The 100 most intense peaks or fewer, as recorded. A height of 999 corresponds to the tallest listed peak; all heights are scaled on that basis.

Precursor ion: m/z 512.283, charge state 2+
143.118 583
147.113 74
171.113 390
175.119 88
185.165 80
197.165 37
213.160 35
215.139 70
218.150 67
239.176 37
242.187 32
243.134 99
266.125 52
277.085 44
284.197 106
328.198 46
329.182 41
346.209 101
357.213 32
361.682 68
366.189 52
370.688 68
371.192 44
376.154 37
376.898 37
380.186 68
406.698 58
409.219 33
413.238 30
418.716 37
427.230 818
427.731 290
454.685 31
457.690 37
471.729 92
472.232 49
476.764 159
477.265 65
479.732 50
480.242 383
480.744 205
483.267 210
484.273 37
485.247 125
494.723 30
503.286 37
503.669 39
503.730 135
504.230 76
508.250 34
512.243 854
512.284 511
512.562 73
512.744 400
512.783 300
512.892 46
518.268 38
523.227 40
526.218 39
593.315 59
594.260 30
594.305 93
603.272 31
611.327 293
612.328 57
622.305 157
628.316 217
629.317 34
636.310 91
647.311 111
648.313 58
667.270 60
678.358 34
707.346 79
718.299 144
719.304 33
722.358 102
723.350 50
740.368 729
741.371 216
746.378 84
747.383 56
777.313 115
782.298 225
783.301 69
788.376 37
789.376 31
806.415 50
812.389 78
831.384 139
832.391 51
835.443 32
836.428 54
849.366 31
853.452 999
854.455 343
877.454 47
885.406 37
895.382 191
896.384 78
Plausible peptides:
- AVIEQHQAK | firm, 99%
Share of listed intensity explained: 57%; Bond coverage: 8 of 8; Taxon: Mus musculus; Order not fixed by the main ion series: none
Peak labels: 143.118 (a2), 147.113 (y1), 171.113 (b2), 185.165 (internal VI-CO), 213.160 (internal VI), 215.139 (internal IE-CO), 218.150 (y2), 243.134 (internal IE), 266.125 (internal QH), 284.197 (b3), 328.198 (y3-H2O), 329.182 (y3-NH3), 346.209 (y3), 361.682 (y6-H2O++), 370.688 (y6++), 371.192 (internal IEQ), 413.238 (b4), 418.716 (y7-NH3++), 427.230 (y7++), 427.731 (y7++ 13C), 476.764 (y8++), 477.265 (y8++ 13C), 483.267 (y4), 484.273 (y4 13C), 508.250 (internal IEQH), 512.284 (precursor++), 512.783 (precursor++ 13C), 523.227 (internal EQHQ), 594.305 (y5-NH3), 611.327 (y5), 612.328 (y5 13C), 678.358 (b6), 722.358 (y6-H2O), 740.368 (y6), 741.371 (y6 13C), 806.415 (b7), 835.443 (y7-H2O), 836.428 (y7-NH3), 853.452 (y7), 854.455 (y7 13C), 877.454 (b8)
Looks chimeric with: M[+15.9949]EVEQQSR, 2+, precursor 511.73. Ions: 175.119 (y1), 277.085 (b2), 376.154 (b3), 518.268 (y4), 647.311 (y5), 746.378 (y6)

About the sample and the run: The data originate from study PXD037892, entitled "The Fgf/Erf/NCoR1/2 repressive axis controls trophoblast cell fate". This sample is of Mus musculus origin. The sample: strain: TSGFP trophoblast stem cell line; material: trophoblast stem cells; genotype: Tbl1x-3xFlag overexpression; treatment: PD0325901; dose: 3 µM; extract: anti-FLAG co-immunoprecipitation of nuclear extract, on-bead digest; method: Orbitrap Fusion Lumos. The protease here was trypsin. How were the ions fragmented? By HCD.